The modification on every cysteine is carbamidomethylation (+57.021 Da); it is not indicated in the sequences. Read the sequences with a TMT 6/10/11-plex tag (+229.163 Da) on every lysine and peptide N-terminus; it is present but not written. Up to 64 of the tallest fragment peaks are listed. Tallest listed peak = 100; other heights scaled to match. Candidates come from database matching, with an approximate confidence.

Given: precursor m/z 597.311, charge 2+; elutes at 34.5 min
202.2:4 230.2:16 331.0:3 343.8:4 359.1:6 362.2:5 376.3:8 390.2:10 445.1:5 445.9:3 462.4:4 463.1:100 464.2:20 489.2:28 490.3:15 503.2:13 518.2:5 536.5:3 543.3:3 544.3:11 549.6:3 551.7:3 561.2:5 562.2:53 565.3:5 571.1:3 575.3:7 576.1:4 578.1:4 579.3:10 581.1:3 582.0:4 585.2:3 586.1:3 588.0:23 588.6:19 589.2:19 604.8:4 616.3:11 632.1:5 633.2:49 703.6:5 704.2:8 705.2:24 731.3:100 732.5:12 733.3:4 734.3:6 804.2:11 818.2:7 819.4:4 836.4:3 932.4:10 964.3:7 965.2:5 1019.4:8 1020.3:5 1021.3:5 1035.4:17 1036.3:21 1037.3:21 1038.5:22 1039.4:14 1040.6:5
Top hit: CLLDSNSR - high, 99%
Mods: only the fixed ones
Elemental formula: C45[13C]4H85N14[15N]O17S
Calculated monoisotopic mass: 1192.6073 Da
Residues the ladder does not order: none
Peak annotations: 359.1: y3-NH3, 362.2: a1, 390.2: b1, 445.1: y4-H2O, 463.1: y4, 464.2: y4 M+1, 503.2: b2, 561.2: y5-NH3, 589.2: p-NH3++, 616.3: b3, 731.3: b4, 732.5: b4 M+1, 818.2: b5, 819.4: b5 M+1, 932.4: b6, 1019.4: b7, 1020.3: b7 M+1

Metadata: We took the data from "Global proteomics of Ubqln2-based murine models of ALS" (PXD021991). Organisms in this study: Homo sapiens and Mus musculus. Recorded for this sample: material: hippocampus; tmt channels: Ubqln2 knockout and wild type littermates mixed; method: TMT10-plex SPS-MS3, Orbitrap Fusion; fraction: 6. Proteolysis: trypsin. Peptides were fragmented with CID. Low-resolution MS/MS; allow 0.5 m/z on fragment masses.